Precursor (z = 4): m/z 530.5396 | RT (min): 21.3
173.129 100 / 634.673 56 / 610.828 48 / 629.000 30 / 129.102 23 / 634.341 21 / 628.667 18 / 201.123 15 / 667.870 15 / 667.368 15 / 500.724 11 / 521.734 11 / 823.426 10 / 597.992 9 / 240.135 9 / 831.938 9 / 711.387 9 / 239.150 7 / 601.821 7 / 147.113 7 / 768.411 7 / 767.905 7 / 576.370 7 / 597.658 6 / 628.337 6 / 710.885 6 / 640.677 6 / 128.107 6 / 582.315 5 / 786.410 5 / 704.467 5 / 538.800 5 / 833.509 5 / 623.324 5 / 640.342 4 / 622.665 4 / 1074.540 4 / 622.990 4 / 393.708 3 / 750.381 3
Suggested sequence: SIQKQNSLGSNEEKSKTLK
Confidence: 99%
Alternatives: none
Modifications: none | Intensity explained: 64% | Backbone bonds with an ion: 13 of 18 | Source protein: WW domain-binding protein 4 (WBP4, O75554) | Location: 271-289
Marked peaks:
  129.10 y1-H2O
  147.11 y1
  173.13 a2
  201.12 b2
  393.71 b7++
  538.80 y9++
  576.37 y5
  582.32 y10++
  597.66 y16+++
  597.99 y16+++ M+1
  601.82 y11-H2O++
  610.83 y11++
  640.34 y17+++
  640.68 y17+++ M+1
  667.37 y12++
  667.87 y12++ M+1
  704.47 y6
  710.89 y13++
  711.39 y13++ M+1
  767.91 y14++
  768.41 y14++ M+1
  786.41 b7
  823.43 y15-NH3++
  831.94 y15++
  833.51 y7

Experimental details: Sampled organism(s): Homo sapiens. The digestion used trypsin. MS/MS fragmentation: HCD.